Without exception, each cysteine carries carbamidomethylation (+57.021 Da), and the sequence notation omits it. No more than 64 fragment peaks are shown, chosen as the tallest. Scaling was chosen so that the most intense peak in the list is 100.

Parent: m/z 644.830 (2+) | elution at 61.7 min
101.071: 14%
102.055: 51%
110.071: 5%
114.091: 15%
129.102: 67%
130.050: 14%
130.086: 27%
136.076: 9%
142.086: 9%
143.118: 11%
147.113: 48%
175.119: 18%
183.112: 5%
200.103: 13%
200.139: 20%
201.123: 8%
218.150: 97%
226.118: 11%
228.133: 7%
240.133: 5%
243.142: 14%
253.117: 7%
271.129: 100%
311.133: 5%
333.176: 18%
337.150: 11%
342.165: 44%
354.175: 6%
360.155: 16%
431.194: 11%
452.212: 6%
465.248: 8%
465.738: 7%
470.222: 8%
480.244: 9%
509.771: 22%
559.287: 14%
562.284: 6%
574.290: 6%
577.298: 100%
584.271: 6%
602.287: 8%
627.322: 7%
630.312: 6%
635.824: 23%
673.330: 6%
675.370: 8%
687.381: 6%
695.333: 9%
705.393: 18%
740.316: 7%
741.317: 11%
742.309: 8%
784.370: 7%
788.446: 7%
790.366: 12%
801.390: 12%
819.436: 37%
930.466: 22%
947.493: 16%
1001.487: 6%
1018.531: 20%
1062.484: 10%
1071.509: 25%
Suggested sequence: (+27.99)-IEAQNKPFDAK
Conf.: strong
Modifications: formylation on the N-terminus | Formula: C57H89N15O19 | Theoretical neutral mass: 1287.6459 Da | Intensity explained: 79% | Cleavages seen: 10 of 10 | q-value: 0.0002
Assigned peaks:
101.071: 14% (immonium Q)
102.055: 51% (immonium E)
110.071: 5% (?)
114.091: 15% (a1)
129.102: 67% (y1-18)
130.050: 14% (?)
130.086: 27% (y1-17)
136.076: 9% (?)
142.086: 9% (b1)
143.118: 11% (?)
147.113: 48% (y1)
175.119: 18% (?)
183.112: 5% (?)
200.103: 13% (internal-AQ)
200.139: 20% (y2-18)
201.123: 8% (y2-17)
218.150: 97% (y2)
226.118: 11% (?)
228.133: 7% (?)
240.133: 5% (?)
243.142: 14% (?)
253.117: 7% (b2-18)
271.129: 100% (b2)
311.133: 5% (?)
333.176: 18% (y3)
337.150: 11% (?)
342.165: 44% (b3)
354.175: 6% (?)
360.155: 16% (internal-PFD)
431.194: 11% (internal-PFDA)
452.212: 6% (b4-18)
465.248: 8% (y8-18(2+))
465.738: 7% (y8-17(2+))
470.222: 8% (b4)
480.244: 9% (y4)
509.771: 22% (y9(2+))
559.287: 14% (y5-18)
562.284: 6% (?)
574.290: 6% (y10(2+))
577.298: 100% (y5)
584.271: 6% (b5)
602.287: 8% (?)
627.322: 7% (?)
630.312: 6% (?)
635.824: 23% (p-18(2+))
673.330: 6% (?)
675.370: 8% (?)
687.381: 6% (y6-18)
695.333: 9% (b6-17)
705.393: 18% (y6)
740.316: 7% (?)
741.317: 11% (?)
742.309: 8% (?)
784.370: 7% (?)
788.446: 7% (?)
790.366: 12% (?)
801.390: 12% (?)
819.436: 37% (y7)
930.466: 22% (y8-17)
947.493: 16% (y8)
1001.487: 6% (?)
1018.531: 20% (y9)
1062.484: 10% (?)
1071.509: 25% (b9)

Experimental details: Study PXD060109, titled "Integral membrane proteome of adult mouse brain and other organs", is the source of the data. Source organism: Mus musculus. Sample conditions: genotype: wild type; material: skeletal muscle; extract: integral membrane fraction (carbonate-extracted); time: adult. Protein cleavage by trypsin.